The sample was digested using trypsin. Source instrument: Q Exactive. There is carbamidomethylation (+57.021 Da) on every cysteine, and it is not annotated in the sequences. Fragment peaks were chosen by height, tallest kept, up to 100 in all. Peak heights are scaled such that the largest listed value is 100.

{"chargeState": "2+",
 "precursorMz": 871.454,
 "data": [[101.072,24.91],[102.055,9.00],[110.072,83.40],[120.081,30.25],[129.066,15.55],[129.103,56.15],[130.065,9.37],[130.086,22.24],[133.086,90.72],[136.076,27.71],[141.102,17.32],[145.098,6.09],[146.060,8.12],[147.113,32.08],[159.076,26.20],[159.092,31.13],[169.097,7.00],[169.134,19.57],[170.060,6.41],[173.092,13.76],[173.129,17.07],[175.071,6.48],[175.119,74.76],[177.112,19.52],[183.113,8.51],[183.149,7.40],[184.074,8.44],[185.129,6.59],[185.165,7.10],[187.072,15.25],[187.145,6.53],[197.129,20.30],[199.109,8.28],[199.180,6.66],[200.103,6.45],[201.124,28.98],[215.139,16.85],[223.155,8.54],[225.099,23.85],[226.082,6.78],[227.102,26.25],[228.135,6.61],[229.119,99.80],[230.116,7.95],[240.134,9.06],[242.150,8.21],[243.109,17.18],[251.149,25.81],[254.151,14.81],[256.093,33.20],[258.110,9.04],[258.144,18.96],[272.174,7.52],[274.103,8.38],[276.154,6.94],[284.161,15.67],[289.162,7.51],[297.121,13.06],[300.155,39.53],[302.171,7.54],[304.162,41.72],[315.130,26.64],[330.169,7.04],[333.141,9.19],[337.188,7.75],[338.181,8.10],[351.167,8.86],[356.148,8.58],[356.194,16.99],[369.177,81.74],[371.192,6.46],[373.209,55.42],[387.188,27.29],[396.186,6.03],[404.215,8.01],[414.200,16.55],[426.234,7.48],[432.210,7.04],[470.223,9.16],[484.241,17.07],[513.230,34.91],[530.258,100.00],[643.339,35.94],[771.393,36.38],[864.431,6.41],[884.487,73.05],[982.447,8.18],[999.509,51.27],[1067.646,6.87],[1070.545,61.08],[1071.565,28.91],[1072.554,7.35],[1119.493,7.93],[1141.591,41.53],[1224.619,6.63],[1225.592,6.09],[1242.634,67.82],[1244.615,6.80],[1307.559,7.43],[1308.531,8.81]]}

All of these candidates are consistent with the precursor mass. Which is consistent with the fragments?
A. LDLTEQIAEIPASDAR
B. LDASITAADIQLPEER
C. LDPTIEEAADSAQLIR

B, sequence LDASITAADIQLPEER.

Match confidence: 99%
Peaks accounted for: 175.119 (y1), 304.162 (y2), 530.258 (y4), 643.339 (y5), 771.393 (y6), 884.487 (y7), 999.509 (y8), 1070.545 (y9), 1141.591 (y10), 1242.634 (y11), 229.119 (b2), 300.155 (b3), 387.188 (b4), 513.230 (y4-NH3), 1224.619 (y11-H2O), 1225.592 (y11-NH3), 369.177 (b4-H2O), 201.124 (a2), 145.098 (int. TA-CO), 159.076 (int. AS), 173.092 (int. TA), 187.072 (int. DA), 187.145 (int. IT-CO), 197.129 (int. IT-H2O), 199.109 (int. PE-CO), 215.139 (int. IT), 227.102 (int. PE), 242.150 (int. IQ), 256.093 (int. DAS-H2O), 258.110 (int. AAD), 274.103 (int. DAS), 284.161 (int. SIT-H2O), 302.171 (int. SIT), 356.148 (int. PEE), 371.192 (int. AADI), 373.209 (int. ASIT), 101.072 (immonium Q), 102.055 (immonium E)